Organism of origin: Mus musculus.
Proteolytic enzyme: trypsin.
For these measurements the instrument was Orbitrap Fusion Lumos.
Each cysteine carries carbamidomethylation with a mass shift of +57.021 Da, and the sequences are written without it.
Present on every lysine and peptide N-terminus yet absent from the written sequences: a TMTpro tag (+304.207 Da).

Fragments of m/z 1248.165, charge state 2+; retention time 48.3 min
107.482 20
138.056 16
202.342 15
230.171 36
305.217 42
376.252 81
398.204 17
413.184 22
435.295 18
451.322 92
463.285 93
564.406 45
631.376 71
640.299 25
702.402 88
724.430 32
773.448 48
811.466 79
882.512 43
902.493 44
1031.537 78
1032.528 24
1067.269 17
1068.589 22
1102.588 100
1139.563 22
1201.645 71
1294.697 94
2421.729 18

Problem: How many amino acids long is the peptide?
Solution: Peptide length = 18 residues.

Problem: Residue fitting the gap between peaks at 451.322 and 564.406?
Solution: gap=113.084; residue=leucine or isoleucine (L/I); residue mass=113.084

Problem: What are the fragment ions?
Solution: [(451.322, "y1 +K"), (564.406, "y2 +L"), (724.430, "y3 +C"), (811.466, "y4 +S"), (882.512, "y5 +A"), (1068.589, "y6 +W"), (1294.697, "y8 +PE"), (376.252, "b1 +A"), (463.285, "b2 +S"), (631.376, "b4 +PA"), (773.448, "b6 +AA"), (902.493, "b7 +E"), (1031.537, "b8 +E"), (1102.588, "b9 +A"), (1201.645, "b10 +V"), (435.295, "a2"), (413.184, "int PEW"), (305.217, "tag ion")]

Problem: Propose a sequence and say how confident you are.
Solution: ASPAAAEEAVPEWASCLK (confident, 99%)

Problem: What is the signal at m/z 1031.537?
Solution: m/z: 1031.537 | Ion: b8 | Description: the first 8 residues (ASPAAAEE), charge 1+